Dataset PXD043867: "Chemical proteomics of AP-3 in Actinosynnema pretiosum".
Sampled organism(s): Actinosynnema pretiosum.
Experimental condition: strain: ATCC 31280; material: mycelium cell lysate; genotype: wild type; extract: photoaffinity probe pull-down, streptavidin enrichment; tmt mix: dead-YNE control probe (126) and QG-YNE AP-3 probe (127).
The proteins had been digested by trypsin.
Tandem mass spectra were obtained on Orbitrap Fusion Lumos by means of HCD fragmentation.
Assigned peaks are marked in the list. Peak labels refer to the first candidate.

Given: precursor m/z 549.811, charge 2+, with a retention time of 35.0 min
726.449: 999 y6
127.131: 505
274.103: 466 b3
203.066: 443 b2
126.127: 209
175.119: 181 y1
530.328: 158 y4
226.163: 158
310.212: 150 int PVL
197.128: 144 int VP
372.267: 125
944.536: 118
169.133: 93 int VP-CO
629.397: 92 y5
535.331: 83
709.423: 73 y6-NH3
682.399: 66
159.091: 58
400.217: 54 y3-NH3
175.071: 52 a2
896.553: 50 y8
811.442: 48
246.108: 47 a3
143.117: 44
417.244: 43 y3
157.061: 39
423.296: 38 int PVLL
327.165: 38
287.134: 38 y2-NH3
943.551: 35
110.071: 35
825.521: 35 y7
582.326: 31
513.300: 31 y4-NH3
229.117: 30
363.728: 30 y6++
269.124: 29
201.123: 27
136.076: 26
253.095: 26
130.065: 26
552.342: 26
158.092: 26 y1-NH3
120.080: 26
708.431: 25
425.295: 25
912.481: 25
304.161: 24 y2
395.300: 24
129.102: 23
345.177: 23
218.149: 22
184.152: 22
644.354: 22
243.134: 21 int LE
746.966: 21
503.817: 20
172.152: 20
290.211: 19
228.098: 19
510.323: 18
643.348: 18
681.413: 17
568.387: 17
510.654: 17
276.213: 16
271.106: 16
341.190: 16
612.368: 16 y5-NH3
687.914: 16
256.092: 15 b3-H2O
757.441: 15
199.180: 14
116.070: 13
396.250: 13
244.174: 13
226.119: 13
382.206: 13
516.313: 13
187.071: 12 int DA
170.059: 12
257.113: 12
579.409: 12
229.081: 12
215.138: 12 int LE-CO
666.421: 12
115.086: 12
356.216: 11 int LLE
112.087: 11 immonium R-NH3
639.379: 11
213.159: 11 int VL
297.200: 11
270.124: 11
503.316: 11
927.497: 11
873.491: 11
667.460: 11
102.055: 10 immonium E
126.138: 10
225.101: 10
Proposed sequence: SDAVPVLLER, near certain
Formula: C48H83N13O16
Theoretical neutral mass: 1097.6081 Da
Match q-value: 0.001
Protein match: Uncharacterized protein (KCV87_05015, A0AA45L8U5)
Protein positions: 2-11
Stretches of unproven order: S1-D2